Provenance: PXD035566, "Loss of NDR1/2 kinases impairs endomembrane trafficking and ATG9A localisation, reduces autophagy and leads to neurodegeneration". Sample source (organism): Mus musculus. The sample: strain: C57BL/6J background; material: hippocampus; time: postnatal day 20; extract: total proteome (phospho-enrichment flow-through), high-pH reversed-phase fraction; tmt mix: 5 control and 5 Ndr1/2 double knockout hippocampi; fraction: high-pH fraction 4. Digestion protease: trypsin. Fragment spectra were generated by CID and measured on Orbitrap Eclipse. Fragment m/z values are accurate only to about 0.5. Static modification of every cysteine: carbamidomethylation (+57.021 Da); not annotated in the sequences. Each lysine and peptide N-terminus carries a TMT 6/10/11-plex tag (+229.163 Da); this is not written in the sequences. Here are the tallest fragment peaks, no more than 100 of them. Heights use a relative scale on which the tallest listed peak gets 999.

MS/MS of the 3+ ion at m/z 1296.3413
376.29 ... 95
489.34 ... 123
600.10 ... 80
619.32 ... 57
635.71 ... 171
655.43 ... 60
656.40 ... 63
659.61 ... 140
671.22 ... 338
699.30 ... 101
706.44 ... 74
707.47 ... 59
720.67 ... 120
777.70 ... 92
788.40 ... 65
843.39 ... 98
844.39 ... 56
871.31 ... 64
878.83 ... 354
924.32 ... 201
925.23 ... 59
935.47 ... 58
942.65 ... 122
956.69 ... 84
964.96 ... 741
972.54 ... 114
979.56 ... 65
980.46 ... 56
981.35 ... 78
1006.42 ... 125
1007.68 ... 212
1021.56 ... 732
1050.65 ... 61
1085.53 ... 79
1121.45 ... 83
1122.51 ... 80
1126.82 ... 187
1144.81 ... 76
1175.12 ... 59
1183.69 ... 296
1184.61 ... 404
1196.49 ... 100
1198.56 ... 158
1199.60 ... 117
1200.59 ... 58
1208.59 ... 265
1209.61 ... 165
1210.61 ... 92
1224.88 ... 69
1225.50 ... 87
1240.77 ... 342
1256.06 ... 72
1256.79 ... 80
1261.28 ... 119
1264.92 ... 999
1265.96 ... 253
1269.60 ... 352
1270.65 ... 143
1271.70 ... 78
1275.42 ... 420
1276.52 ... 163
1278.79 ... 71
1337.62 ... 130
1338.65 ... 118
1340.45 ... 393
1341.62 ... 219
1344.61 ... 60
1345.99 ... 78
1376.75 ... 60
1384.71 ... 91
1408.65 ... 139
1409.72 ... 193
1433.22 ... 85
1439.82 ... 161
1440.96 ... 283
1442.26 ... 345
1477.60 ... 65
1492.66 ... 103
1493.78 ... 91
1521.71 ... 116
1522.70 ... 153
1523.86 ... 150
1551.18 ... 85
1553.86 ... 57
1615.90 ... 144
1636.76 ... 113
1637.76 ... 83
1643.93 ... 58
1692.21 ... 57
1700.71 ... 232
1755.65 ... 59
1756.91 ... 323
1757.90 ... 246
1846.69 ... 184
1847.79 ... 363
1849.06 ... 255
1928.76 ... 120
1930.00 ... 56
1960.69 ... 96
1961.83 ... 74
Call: YLLSHGANIAAVNSDGDLPLDLAESDAM[Oxidation]EGLLK (prob. 99%)
Chemical formula: C164[13C]8H278N40[15N]2O57S; Monoisotopic mass: 3886.0076 Da; Precursor mass error: -1.4 ppm; Intensity explained: 42%; Cleavages seen: 24 of 32; Observed mass: 3886.002 Da; Order taken from the database: Y1-L3, G6-N8, S14-D15, G16-D17, P19-L20, G30-L31
Peak annotations:
ion	m/z
y1	376.29
y2	489.34
b9++	600.10
b3	619.32
y4	659.61
b11++	671.22
b4	706.44
b12++	720.67
b13++	777.70
y5	788.40
b5	843.39
b5 13C	844.39
b15++	878.83
y6	935.47
b17++	964.96
y7	1006.42
b8	1085.53
y8	1121.45
b21++	1183.69
b9	1198.56
b9 13C	1199.60
y9	1208.59
y9 13C	1209.61
y21++	1224.88
b10	1269.60
b10 13C	1270.65
b23++	1275.42
y10	1337.62
y10 13C	1338.65
b24++	1340.45
y11	1408.65
b12	1439.82
b26++	1440.96
y12	1521.71
y28++	1522.70
b13	1553.86
y13	1636.76
y13 13C	1637.76
b15	1755.65
y15	1846.69